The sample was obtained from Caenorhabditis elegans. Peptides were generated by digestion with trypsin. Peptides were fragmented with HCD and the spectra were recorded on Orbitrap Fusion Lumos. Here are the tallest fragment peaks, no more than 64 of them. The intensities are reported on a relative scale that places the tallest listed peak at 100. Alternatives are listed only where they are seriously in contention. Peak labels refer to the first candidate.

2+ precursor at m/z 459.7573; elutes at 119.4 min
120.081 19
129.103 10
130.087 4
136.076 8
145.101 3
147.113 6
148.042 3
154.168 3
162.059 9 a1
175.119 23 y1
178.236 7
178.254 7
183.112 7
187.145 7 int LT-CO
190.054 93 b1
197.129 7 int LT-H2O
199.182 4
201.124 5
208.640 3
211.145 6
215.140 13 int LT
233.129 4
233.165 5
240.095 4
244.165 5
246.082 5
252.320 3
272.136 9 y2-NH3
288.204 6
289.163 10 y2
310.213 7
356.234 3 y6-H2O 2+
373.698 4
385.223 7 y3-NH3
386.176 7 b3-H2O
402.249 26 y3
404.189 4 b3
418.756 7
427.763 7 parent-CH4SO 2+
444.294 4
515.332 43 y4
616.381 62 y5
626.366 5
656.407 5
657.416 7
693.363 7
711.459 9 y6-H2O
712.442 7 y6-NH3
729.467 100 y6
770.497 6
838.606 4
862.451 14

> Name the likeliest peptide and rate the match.
[Acetyl]-M[Oxidation]LTLLNR
Reliability: near certain